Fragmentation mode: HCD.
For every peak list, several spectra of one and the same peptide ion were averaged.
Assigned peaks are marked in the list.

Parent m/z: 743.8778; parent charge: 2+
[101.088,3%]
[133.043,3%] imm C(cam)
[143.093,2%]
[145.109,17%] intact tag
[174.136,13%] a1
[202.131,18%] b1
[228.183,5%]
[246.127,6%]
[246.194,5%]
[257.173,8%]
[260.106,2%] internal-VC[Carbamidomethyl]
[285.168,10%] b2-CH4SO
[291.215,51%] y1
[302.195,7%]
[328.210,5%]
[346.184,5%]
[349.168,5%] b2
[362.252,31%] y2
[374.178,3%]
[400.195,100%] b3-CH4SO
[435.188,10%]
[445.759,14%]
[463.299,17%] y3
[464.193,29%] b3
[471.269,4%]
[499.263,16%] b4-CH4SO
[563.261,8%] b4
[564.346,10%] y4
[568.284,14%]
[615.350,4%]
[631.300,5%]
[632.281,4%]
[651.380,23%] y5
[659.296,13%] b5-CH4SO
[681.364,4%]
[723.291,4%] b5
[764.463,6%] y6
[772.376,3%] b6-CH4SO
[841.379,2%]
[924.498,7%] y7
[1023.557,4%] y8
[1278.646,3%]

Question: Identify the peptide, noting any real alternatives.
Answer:
- [iTRAQ4plex]-GM[Oxidation]DVC[Carbamidomethyl]ISTTAK[iTRAQ4plex] (prob. 0.99)

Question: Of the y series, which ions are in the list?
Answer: y1, y2, y3, y4, y5, y6, y7 and y8.

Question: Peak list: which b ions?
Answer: b1, b2, b3, b4 and b5.

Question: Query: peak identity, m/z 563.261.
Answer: You are looking at b4 at m/z 563.261, which corresponds to the first 4 residues (GMDV), charge 1+.

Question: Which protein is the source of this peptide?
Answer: Large ribosomal subunit protein uL5c (RPL5, O04603), residues 206 to 216.